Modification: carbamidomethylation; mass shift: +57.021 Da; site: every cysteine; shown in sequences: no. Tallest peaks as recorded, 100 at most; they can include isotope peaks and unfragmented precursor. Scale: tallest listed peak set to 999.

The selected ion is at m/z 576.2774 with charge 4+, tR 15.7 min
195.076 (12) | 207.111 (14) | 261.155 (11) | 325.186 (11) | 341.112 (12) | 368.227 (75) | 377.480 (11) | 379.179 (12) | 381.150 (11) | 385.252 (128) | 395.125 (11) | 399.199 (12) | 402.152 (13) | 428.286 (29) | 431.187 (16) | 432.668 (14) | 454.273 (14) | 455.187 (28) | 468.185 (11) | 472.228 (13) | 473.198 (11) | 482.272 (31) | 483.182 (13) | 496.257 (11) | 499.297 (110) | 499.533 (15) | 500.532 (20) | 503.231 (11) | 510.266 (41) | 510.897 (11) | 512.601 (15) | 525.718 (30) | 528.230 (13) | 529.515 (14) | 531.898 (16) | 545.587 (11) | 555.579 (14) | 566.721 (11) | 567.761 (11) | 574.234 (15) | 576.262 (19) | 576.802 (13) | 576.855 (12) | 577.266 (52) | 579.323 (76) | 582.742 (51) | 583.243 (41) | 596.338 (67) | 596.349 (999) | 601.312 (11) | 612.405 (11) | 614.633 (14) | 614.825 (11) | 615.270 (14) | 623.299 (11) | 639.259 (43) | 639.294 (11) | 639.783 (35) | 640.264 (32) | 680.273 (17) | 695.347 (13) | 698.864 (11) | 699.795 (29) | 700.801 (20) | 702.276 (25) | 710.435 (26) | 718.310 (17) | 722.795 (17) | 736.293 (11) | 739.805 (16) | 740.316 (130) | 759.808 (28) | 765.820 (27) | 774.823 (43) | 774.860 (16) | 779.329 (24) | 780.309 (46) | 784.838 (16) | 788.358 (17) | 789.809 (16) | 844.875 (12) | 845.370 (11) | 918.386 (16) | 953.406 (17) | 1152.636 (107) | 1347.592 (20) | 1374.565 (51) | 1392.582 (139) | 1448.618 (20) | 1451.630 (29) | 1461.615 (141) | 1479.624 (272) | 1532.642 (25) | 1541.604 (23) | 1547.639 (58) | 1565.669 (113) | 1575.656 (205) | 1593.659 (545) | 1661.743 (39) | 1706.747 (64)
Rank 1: NPENWHRDDIDSNIPNPLR
Confidence in the match: 99%
Mods: none | Chemical formula: C98H148N32O33 | Precursor error: -3.5 ppm | Cleavages seen: 9 of 18 | Protein match: Vacuolar transporter chaperone 3 complex subunit 3 (VTC3, Q02725) | Residues: 459-477 | Species: Saccharomyces cerevisiae | Measured neutral mass: 2301.080 Da
Interpreted peaks: b2-NH3 (195.076), internal NIP (325.186), y3-NH3 (368.227), b6-NH3++ (381.150), y3 (385.252), b4 (455.187), y4-NH3 (482.272), y4 (499.297), b13+++ (531.898), b9-NH3++ (574.234), y5-NH3 (579.323), b9++ (582.742), b9++ M+1 (583.243), y5 (596.349), b10++ (639.294), b12++ (740.316), b14-H2O++ (844.875), b14-H2O++ M+1 (845.370), b11-H2O (1374.565), b11 (1392.582), a12 (1451.630), b12-H2O (1461.615), b12 (1479.624), a13 (1565.669), b13-H2O (1575.656), b13 (1593.659), b14 (1706.747)

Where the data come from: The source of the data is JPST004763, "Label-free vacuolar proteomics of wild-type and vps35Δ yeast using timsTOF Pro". Sample organism: Saccharomyces cerevisiae. Sample conditions: strain: BY4741; material: isolated vacuoles; genotype: vps35 deletion; time: stationary phase. Enzyme: trypsin. The spectra were recorded on timsTOF Pro.